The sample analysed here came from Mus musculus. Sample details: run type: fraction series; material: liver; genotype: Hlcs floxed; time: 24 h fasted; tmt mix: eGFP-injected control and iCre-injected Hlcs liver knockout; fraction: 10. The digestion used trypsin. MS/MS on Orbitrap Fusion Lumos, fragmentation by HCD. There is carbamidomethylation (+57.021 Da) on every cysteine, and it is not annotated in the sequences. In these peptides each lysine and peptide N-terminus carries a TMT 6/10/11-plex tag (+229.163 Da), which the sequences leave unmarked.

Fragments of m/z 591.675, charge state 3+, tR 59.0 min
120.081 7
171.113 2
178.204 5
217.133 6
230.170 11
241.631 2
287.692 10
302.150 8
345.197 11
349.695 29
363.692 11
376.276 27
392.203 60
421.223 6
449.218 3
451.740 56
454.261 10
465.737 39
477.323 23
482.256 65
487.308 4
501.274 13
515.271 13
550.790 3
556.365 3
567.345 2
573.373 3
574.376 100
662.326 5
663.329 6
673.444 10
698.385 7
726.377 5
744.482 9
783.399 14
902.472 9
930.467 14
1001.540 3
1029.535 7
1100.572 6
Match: DHPFGFVAVPTK, probability 99%
Modifications: only the fixed ones
Elemental formula: C79[13C]8H131N17[15N]2O20
Monoisotopic mass: 1772.0027 Da
Matched intensity: 79%
Protein match: SUMO-conjugating enzyme UBC9 (Ube2i, P63280)
Location: 19-30
Observed mass: 1772.003 Da
Peak annotations: 376.276 y1, 477.323 y2, 574.376 y3, 287.692 y3++, 673.444 y4, 744.482 y5, 345.197 b1, 482.256 b2, 241.631 b2++, 726.377 b4, 363.692 b4++, 783.399 b5, 392.203 b5++, 930.467 b6, 465.737 b6++, 1029.535 b7, 515.271 b7++, 1100.572 b8, 550.790 b8++, 556.365 y3-H2O, 454.261 a2, 698.385 a4, 902.472 a6, 1001.540 a7, 171.113 VA internal, 302.150 PFG internal, 449.218 PFGF internal, 120.081 imm(F), 230.170 whole tag